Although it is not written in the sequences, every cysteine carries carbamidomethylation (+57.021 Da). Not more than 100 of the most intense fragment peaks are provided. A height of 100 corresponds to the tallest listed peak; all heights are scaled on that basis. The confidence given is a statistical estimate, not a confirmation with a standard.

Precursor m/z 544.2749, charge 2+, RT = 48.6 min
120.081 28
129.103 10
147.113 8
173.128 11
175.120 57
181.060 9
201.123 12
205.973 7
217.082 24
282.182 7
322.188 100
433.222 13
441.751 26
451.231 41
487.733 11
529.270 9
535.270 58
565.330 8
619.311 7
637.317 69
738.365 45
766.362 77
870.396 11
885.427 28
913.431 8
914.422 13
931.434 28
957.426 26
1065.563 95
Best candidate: LSVISDEFR and a sodium ion in place of a proton (+21.982 Da), position not fixed by the fragments
Match confidence: 90%
Not ruled out: none in contention
Source protein: Dehydratase, IlvD/Edd family (BruAb2_0293, Q579F7)
Location: 401-409
Measured neutral mass: 1086.535 Da
Assigned peaks:
imm. F	120.081
a2	173.128
y1	175.120
b2	201.123
b3-H2O	282.182
y2	322.188
y3-H2O	433.222
y3	451.231
y8++	487.733
p-H2O++	535.270
b6-H2O	619.311
b6	637.317
a7	738.365
b7	766.362
y7-NH3	870.396
b8	913.431
y8-NH3	957.426

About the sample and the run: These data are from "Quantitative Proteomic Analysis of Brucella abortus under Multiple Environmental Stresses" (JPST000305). The biological source of the sample is Brucella abortus. Sample conditions: strain: 104-M; material: cells. Protein digestion was performed with trypsin. Acquisition instrument: Q Exactive.